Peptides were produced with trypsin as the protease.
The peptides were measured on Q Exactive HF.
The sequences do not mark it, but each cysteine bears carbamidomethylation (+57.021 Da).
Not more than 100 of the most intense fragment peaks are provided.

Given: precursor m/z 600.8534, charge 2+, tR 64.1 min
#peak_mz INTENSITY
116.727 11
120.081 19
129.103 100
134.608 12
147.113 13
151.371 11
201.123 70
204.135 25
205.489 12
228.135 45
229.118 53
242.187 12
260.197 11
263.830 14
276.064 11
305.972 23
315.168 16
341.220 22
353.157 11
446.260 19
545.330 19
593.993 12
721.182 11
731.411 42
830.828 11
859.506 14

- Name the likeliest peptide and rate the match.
  DLLKWVLEGK [0.99]

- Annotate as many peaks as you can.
  y1-18 129.103; a2 201.123; b2 229.118; y6 731.411; y2 204.135; y4 446.260; y5 545.330; y3-18 315.168; y7 859.506; y1 147.113; internal LK 242.187

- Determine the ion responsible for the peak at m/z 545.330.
  The m/z 545.330 peak is y5, meaning the last 5 residues (VLEGK), charge 1+.

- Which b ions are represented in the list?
  b2.

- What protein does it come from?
  Prostaglandin reductase 1 (PTGR1, Q14914), residues 286 to 295.

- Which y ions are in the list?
  y1, y2, y4, y5, y6 and y7.